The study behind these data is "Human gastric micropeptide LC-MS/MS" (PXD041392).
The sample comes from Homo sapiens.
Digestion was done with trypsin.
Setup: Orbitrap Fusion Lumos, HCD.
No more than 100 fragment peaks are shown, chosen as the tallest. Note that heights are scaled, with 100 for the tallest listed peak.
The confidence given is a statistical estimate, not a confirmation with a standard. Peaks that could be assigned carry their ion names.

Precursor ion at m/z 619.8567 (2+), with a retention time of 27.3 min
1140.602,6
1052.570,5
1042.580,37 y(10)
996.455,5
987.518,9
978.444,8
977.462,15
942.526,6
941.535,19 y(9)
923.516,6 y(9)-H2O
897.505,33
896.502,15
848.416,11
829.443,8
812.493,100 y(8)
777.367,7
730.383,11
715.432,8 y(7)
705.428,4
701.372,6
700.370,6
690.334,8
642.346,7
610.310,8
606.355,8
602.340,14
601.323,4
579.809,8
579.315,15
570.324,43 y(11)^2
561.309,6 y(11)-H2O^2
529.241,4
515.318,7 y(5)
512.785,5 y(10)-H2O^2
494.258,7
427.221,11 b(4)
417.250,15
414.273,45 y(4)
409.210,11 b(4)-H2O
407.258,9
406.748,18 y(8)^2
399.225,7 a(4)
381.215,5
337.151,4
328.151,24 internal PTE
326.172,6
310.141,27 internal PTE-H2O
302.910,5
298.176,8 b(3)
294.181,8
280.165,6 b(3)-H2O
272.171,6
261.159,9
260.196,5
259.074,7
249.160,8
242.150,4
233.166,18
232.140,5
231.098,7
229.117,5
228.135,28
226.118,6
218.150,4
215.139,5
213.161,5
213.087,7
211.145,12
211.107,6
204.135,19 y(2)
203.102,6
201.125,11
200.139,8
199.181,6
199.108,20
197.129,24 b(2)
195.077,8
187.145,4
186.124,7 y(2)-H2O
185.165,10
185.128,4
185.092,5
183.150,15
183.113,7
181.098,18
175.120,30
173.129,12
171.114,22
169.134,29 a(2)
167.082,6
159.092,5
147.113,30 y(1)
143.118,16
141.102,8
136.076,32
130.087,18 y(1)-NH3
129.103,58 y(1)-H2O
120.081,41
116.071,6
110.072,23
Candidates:
1. VPTEPLSTPLGK (99%)
Modified residues: none; Formula: C56H95N13O18; Theoretical neutral mass: 1237.6918 Da; Mass error: +5.7 ppm; Explained intensity: 43%; Bond coverage: 9 of 11; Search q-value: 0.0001; Source protein: V-set and immunoglobulin domain-containing protein 2 (VSIG2, Q96IQ7); Protein positions: 28-39; Neutral mass: 1237.699 Da